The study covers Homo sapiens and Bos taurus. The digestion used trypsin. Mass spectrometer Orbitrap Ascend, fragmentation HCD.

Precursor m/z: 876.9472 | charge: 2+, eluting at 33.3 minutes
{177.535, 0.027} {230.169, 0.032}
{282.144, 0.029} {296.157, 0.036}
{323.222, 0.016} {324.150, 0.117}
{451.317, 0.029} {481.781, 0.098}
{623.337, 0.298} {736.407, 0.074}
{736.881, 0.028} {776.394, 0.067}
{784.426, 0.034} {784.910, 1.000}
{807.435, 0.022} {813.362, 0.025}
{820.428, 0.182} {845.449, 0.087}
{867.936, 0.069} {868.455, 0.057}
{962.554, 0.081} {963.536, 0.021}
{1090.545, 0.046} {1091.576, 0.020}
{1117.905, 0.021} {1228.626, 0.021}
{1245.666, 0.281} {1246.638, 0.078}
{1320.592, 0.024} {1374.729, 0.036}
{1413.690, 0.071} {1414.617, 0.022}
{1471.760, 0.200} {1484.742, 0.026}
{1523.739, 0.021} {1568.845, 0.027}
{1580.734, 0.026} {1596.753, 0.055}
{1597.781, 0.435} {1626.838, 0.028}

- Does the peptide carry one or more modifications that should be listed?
  Yes, specifically acetylation on the N-terminus and a TMTpro tag on K13.

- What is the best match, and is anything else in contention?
  (ac)-AAPPEPGEPEERK(tmtpro)
Reliability: 0.99

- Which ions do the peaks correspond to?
  b3+ 282.144 | internal PPE 324.150 | y1+ 451.317 | y8++ 623.337 | y11-NH3++ 776.394 | y11++ 784.910 | y12++ 820.428 | y5+ 962.554 | y8+ 1245.666 | y10+ 1471.760

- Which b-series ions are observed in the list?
  b3.

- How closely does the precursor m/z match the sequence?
  The theoretical value, m/z 876.9580, yields a relative error of -12.3 ppm.

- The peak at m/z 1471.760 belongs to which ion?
  The peak at m/z 1471.760 is assigned to y10+, which represents the last 10 residues (PEPGEPEERK), charge 1+.

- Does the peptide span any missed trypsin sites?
  1 found, after R12.